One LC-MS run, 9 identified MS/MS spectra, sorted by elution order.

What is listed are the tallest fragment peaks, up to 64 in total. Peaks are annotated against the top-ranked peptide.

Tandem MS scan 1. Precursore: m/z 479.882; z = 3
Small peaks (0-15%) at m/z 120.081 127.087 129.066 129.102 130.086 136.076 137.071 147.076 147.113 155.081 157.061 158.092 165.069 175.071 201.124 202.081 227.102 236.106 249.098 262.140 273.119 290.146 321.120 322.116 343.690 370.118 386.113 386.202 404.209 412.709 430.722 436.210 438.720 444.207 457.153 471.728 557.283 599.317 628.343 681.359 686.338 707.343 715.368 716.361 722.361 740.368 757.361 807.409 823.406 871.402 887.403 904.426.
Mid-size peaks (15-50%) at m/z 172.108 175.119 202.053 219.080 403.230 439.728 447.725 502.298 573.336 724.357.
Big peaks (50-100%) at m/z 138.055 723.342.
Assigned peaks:
* 175.119 = y1
* 120.081 = F immonium
* 757.361 = y7
* 147.076 = a2
* 557.283 = y5
* 887.403 = y8-NH3
* 158.092 = y1-NH3
* 904.426 = y8
* 175.071 = b2
* 157.061 = b2-H2O
* 444.207 = y8-NH3^2
Plausible peptides: {"SSSNASFAESTGHR": "fairly high, 90%"}
Bonds covered: 5 of 13
Neutral mass: 1436.624 Da
Stretches of unproven order: S3-S6, A8-E9, S10-H13

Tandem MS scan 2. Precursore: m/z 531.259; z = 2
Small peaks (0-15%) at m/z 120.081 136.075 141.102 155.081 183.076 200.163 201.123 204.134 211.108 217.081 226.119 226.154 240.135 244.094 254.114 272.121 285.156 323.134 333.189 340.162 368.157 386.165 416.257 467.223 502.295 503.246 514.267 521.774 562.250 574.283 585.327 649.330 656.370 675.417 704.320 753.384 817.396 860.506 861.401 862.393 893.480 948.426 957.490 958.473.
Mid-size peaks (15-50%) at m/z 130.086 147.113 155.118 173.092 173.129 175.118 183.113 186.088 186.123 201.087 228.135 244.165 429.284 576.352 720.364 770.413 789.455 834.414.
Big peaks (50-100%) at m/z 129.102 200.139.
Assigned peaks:
* 129.102 = y1-H2O
* 147.113 = y1
* 183.113 = b2-H2O
* 186.123 = y2-H2O
* 173.129 = a2
* 130.086 = y1-NH3
* 948.426 = y9
* 861.401 = y8
* 562.250 = y5
* 201.123 = b2
* 204.134 = y2
Plausible peptides: {"LSDAINDEGK": "fairly high, 90%"}
Bonds covered: 5 of 9
Neutral mass: 1060.503 Da
Stretches of unproven order: D3-I5, N6-E8

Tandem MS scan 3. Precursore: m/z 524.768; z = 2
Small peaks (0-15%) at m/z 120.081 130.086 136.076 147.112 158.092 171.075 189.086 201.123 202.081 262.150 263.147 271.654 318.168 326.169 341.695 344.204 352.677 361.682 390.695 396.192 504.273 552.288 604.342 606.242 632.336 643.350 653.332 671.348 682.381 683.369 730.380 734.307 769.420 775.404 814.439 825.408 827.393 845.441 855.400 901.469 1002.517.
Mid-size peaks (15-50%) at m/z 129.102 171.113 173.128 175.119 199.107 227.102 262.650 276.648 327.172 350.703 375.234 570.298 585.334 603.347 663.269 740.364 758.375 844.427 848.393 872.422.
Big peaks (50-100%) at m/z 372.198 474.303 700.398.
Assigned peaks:
* 173.128 = a2
* 175.119 = y1
* 201.123 = b2
* 158.092 = y1-NH3
* 504.273 = y4
* 632.336 = y5
* 262.150 = y2
Plausible peptides: {"SLSEQIESR": "fairly high, 90%"}
Bonds covered: 5 of 8
Neutral mass: 1047.521 Da
Stretches of unproven order: S1-L2, S3-E4, I6-E7
Further peaks fit a co-eluting peptide: RTNPTTSNPEVSIR [z=3] - b3 372.198, y3 375.234, y4 474.303, b5 570.298, y5 603.347, b6 671.348, y6 700.398, b7 758.375, y7 814.439, b8 872.422, y8 901.469, y9 1002.517

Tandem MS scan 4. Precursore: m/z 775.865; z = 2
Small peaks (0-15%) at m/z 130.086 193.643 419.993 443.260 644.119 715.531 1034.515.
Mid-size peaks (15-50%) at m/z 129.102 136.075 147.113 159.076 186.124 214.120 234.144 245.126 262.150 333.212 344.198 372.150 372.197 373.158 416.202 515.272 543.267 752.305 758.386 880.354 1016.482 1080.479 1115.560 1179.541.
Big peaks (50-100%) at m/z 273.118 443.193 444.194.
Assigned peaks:
* 273.118 = b3
* 1080.479 = y10
* 1179.541 = y11
* 262.150 = y2
* 752.305 = y7
* 880.354 = y8
* 159.076 = b2
* 245.126 = a3
Plausible peptides: {"SANVVSIQGM(ox)NGDSR": "high, 99%"}
Bonds covered: 7 of 14
Neutral mass: 1549.715 Da
Stretches of unproven order: S1-A2, S6-I7, G9-D13, S14-R15

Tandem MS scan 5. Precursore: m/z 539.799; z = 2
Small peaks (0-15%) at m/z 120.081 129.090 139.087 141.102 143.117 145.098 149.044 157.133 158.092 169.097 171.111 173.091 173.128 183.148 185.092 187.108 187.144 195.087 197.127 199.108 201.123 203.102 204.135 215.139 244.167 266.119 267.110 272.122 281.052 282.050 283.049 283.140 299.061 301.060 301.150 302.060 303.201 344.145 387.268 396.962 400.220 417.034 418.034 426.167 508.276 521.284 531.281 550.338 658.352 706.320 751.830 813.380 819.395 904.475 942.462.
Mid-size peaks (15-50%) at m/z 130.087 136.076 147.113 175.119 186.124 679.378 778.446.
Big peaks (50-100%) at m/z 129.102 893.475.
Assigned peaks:
* 893.475 = y7
* 175.119 = y1
* 679.378 = y5
* 778.446 = y6
* 186.124 = b2
* 136.076 = Y immonium
* 550.338 = y4
* 301.150 = b3
* 169.097 = b2-NH3
* 344.145 = int. DVE
* 283.140 = b3-H2O
* 158.092 = y1-NH3
* 531.281 = parent-NH3^2
* 387.268 = y3
* 400.220 = b4
* 904.475 = b8
Plausible peptides: {"GKDVEYLVR": "high, 99%"}
Bonds covered: 6 of 8
Neutral mass: 1077.583 Da
Stretches of unproven order: G1-K2, L7-V8

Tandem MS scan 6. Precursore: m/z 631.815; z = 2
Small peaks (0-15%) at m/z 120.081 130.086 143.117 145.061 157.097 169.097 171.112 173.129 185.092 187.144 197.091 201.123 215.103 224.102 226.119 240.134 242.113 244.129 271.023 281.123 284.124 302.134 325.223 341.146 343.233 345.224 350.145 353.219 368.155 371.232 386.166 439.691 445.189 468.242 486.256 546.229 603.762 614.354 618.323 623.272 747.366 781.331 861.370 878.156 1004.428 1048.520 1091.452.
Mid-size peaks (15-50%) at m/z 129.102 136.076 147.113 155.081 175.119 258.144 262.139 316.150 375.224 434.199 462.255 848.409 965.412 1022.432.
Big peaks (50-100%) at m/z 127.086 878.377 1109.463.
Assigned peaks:
* 175.119 = y1
* 848.409 = y8
* 284.124 = b3-H2O
* 747.366 = y7
* 302.134 = b3
* 345.224 = y3
* 197.091 = b2-H2O
* 215.103 = b2
* 618.323 = y6
* 1048.520 = y10
Plausible peptides: {"VDSITEASDGLR": "fairly high, 90%"}
Bonds covered: 7 of 11
Neutral mass: 1261.615 Da
Stretches of unproven order: V1-D2, A7-D9, G10-L11

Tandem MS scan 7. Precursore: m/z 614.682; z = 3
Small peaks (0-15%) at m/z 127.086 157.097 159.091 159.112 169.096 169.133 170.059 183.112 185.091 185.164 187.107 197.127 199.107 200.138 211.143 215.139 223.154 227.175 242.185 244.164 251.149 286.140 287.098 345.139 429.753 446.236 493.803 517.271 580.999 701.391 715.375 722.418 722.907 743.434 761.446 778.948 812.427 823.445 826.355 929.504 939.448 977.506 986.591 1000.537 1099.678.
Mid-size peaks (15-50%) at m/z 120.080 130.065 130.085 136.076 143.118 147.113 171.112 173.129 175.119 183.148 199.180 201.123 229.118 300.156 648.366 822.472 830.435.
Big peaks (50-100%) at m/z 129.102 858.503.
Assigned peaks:
* 858.503 = y8
* 175.119 = y1
* 171.112 = a2
* 822.472 = y15^2
* 648.366 = y6
* 199.107 = b2
* 722.418 = y13^2
* 580.999 = y16^3
* 986.591 = y9
* 429.753 = y8^2
* 345.139 = int. SEQ
* 761.446 = y7
* 286.140 = b3
* 778.948 = y14^2
* 1099.678 = y10
* 743.434 = y7-H2O
* 493.803 = y9^2
Plausible peptides: {"TPSLSEQLKPLSATTLR": "high, 99%"}
Bonds covered: 10 of 16
From protein: Pentatricopeptide repeat-containing protein At5g46580, chloroplastic (At5g46580, Q9LS25)
Residues: 62-78
Neutral mass: 1841.024 Da
Stretches of unproven order: S5-Q7, S12-L16
Further peaks fit a co-eluting peptide: DLAVEGNEIIR [z=2] - b2 229.118, b3 300.156, y6 701.391, y7 830.435, y8 929.504, y9 1000.537

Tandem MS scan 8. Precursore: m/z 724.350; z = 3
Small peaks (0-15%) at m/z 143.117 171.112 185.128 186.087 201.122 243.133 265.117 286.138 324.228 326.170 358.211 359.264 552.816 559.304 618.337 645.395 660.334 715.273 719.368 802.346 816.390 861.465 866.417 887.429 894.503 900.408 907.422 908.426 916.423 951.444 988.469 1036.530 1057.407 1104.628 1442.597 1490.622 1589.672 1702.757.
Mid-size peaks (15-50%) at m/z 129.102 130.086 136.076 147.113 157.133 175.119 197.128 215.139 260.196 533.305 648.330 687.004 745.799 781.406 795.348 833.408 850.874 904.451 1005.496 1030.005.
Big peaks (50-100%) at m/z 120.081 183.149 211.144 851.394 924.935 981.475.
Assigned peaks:
* 120.081 = F immonium
* 175.119 = y1
* 833.408 = y8
* 648.330 = y6
* 157.133 = a2
* 1005.496 = y10
* 533.305 = y5
* 904.451 = y9
* 719.368 = y7
* 185.128 = b2
* 887.429 = y9-NH3
* 816.390 = y8-NH3
* 988.469 = y10-NH3
Plausible peptides: {"ALAGQTNESFFTANADALSSR": "fairly high, 90%"}
Bonds covered: 8 of 20
Neutral mass: 2170.028 Da
Stretches of unproven order: A1-L2, A3-F11, A17-S20

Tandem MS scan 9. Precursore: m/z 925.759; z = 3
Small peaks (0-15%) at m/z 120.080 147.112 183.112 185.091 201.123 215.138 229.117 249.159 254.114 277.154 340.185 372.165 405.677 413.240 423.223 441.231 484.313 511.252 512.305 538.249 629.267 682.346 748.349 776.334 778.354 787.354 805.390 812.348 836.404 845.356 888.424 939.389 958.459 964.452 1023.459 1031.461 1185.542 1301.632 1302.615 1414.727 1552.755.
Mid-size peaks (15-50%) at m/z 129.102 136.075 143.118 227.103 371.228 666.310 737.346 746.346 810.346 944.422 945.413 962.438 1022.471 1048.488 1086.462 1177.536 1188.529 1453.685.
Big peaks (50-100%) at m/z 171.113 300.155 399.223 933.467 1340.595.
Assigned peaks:
* 944.422 = b8-H2O
* 810.346 = y7
* 962.438 = b8
* 746.346 = y7-CH4SO
* 136.075 = Y immonium
* 1188.529 = b10
* 1086.462 = y9
* 129.102 = y1-H2O
* 945.413 = b8-NH3
* 147.112 = y1
* 120.080 = F immonium
* 845.356 = b7-H2O
* 776.334 = b6
* 340.185 = int. PEI
* 201.123 = y2-NH3
* 441.231 = int. PEIT
* 629.267 = b5
* 405.677 = y7^2
* 372.165 = b3
* 787.354 = b14-NH3^2
* 836.404 = b15-H2O^2
* 939.389 = y8
Plausible peptides: {"AYHEQFSVPEITTSVFEPSNM(ox)M(ox)AK": "fairly high, 90%"}
Bonds covered: 9 of 23
Neutral mass: 2774.255 Da
Stretches of unproven order: A1-H3, E4-Q5, S7-V8, P9-E10, I11-V15, P18-A23
Further peaks fit a co-eluting peptide: GIEVIYEDPVAGADFEK [z=2] - b2 171.113, b3 300.155, b4 399.223, y3 423.223, b5 512.305, y4 538.249, y6 666.310, y7 737.346, y9 933.467, y10 1048.488, y11 1177.536, y12 1340.595, y13 1453.685, y14 1552.755

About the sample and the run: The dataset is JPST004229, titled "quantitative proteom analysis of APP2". Sample source (organism): Arabidopsis thaliana. Protease for the digest: trypsin. Acquisition: HCD on Orbitrap Exploris 480.